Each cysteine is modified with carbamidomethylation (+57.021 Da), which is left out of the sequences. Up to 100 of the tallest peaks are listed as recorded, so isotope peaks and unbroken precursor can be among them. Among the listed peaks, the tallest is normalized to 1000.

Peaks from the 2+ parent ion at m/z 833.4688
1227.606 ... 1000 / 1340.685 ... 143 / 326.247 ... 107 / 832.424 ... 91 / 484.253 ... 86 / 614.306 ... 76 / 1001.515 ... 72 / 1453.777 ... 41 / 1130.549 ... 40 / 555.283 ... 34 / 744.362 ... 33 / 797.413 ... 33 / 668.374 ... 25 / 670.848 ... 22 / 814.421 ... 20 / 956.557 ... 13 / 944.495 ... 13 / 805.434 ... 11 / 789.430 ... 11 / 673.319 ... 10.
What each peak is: b3 326.247, y10++ 614.306, y11++ 670.848, y10 1227.606, y11 1340.685, y12 1453.777
Peptide matches:
#1 IVLIDEPDKENRPK, tentative

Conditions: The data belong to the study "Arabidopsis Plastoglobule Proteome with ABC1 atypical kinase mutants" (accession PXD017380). Source species: Arabidopsis thaliana. The sample: strain: Col-0; time: 2.5 weeks growth; medium: soil, 16 hour photoperiod. Cleavage enzyme: trypsin. The experiment used Q Exactive as its mass spectrometer.